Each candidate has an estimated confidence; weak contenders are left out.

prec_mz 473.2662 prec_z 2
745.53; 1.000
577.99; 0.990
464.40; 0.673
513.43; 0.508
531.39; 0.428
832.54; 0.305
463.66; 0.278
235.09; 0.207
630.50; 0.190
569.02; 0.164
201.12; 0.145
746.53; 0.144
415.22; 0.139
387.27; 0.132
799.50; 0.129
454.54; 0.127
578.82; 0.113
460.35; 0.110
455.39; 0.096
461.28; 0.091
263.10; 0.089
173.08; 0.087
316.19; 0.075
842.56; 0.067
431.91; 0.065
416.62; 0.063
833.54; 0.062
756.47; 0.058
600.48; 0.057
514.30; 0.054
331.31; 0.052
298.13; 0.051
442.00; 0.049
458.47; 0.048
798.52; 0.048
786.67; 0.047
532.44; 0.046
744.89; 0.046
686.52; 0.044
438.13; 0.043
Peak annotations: y3 +AIK (331.31), y4 +E (460.35), y5 +A (531.39), y6 +V (630.50), y7 +D (745.53), y8 +S (832.54), b2 +LS (201.12), b3 +D (316.19), b4 +V (415.22), b7 +AEA (686.52), b8 +I (799.50), b3-H2O (298.13), a2 (173.08), a4 (387.27), prec-H2O(2+) (464.40), y5 iso1 (532.44), y7 iso1 (746.53), y8 iso1 (833.54)
Matches:
#1 LSDVAEAIK - 99%
Modified residues: none; Calculated monoisotopic mass: 944.5179 Da; Share of listed intensity explained: 54%; Cleavages seen: 8 of 8; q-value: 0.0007; Protein: Cobalamin synthesis protein cobW C-terminal domain-containing protein (SAMN02745229_00430, A0A1M5SXG7); Taxon: Butyrivibrio fibrisolvens; Residues whose order the peaks leave open: none

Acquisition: Synthetic consortia of gut-derived bacteria were grown as single cultures, pairwise cultures and four-member communities in YCFA medium with wheat straw fiber or fructose as the carbon source. Proteomes of cell pellets and supernatants were profiled to test how community partners, versus carbon source, shape each species' protein abundance and functional overlap. Experimental condition: medium: YCFA medium. Proteins were cut into peptides with trypsin. Ions fragmented via CID. Expect fragment mass errors of up to 0.5 m/z.